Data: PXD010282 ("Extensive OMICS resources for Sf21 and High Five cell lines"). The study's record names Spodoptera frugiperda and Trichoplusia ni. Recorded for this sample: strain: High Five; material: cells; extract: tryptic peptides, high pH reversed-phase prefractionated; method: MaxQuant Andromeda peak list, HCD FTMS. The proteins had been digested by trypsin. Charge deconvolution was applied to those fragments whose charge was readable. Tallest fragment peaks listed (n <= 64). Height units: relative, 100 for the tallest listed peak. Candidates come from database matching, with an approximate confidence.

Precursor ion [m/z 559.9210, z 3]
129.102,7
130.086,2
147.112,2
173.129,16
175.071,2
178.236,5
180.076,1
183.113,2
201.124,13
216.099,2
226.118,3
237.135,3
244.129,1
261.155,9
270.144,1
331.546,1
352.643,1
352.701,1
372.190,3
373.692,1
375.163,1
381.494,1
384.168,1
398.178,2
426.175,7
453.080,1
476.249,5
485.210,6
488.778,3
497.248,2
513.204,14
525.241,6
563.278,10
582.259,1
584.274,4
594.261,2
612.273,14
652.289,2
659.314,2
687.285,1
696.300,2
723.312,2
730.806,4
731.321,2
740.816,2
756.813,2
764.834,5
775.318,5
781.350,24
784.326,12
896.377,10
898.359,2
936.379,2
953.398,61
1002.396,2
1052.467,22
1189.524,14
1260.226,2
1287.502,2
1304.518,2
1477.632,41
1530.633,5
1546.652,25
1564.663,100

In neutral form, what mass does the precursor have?
Mass (neutral) 1676.741 Da, computed as (m/z − 1.00728) × 3.

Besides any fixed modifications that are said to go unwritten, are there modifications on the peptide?
Yes, report deamidation on N9.

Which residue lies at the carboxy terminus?
K (lysine).

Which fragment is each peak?
129.102 y1-H2O; 130.086 y1-NH3; 147.112 y1; 173.129 a2; 175.071 internal SS; 183.113 b2-H2O; 201.124 b2; 216.099 internal SQ; 237.135 internal HV; 244.129 y2-NH3; 261.155 y2; 270.144 b3-H2O; 372.190 y3-NH3; 426.175 internal SSNH; 476.249 y4; 563.278 y5; 652.289 y12++; 687.285 y13-NH3++; 730.806 y14-NH3++; 781.350 y7; 896.377 y8; 936.379 y9-NH3; 953.398 y9; 1052.467 y10; 1189.524 y11; 1477.632 y14; 1546.652 y15-H2O; 1564.663 y15

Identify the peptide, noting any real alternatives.
ISSSNHVGN(deam)SMSSQNK
Posterior probability: 0.99

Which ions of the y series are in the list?
y1, y2, y4, y5, y7, y8, y9, y10, y11, y12, y14 and y15.

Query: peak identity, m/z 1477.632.
m/z 1477.632 is due to y14, that is, the last 14 residues (SSNHVGNSMSSQNK), charge 1+.